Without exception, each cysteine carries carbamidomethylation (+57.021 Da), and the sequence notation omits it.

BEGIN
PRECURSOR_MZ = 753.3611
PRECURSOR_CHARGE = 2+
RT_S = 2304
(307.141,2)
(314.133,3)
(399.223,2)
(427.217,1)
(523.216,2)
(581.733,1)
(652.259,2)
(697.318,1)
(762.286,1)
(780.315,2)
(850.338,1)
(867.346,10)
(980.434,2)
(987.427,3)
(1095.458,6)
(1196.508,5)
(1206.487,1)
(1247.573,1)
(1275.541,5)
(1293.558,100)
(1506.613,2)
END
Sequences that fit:
1. LVPTDISQETDCK [99%]
Modified residues: only the fixed ones; Error: -0.2 ppm; Matched intensity: 91%; Bond coverage: 9 of 12; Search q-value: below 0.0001; Residues whose order the peaks leave open: L1-V2, T10-D11, C12-K13
Fragment ions: 307.141 y2, 314.133 int PTD, 427.217 int PTDI, 523.216 y4, 652.259 y5, 780.315 y6, 867.346 y7, 980.434 y8, 1095.458 y9, 1196.508 y10, 1275.541 y11-H2O, 1293.558 y11

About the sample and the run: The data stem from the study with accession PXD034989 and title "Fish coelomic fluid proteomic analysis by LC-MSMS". The proteins underwent trypsin digestion. What were the spectra measured on? timsTOF Pro.